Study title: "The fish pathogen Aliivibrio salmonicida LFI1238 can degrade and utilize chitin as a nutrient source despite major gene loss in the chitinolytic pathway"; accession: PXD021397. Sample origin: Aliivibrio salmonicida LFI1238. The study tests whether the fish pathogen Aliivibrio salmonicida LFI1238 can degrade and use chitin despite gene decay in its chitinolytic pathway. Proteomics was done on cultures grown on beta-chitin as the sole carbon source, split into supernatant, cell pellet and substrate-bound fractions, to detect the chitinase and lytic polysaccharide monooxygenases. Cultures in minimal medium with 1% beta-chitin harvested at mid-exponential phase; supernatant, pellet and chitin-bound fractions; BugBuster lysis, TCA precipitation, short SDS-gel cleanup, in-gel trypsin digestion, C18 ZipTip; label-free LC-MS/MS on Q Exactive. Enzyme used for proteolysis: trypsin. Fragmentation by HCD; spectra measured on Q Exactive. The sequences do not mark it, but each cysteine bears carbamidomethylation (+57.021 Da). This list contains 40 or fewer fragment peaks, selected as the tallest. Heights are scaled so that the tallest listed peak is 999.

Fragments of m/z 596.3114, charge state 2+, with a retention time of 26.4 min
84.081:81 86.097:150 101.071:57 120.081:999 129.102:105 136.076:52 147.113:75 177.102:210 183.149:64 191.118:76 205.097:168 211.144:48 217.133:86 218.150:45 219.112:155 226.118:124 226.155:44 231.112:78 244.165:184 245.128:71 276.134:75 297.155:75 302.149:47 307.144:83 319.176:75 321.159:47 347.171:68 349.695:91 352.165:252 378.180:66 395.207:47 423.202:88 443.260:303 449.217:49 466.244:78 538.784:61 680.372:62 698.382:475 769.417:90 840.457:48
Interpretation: GFFAAPGTPQAK
Confidence in the match: very high
Theoretical neutral mass: 1190.6084 Da
Precursor error: -0.1 ppm
Share of listed intensity explained: 72%
Protein: Exported protein (VSAL_I2192, B6EIK7)
Species: Aliivibrio salmonicida
Fragment matches: y1 147.113 | y2 218.150 | y4 443.260 | y7 698.382 | y7^2 349.695 | y8 769.417 | y9 840.457 | b2 205.097 | b3 352.165 | b4 423.202 | y1-H2O 129.102 | y7-H2O 680.372 | a2 177.102 | a4 395.207 | internal FA-CO 191.118 | internal FA 219.112 | internal PQ 226.118 | internal PQA 297.155 | K-NH3 immonium 84.081 | Q immonium 101.071 | F immonium 120.081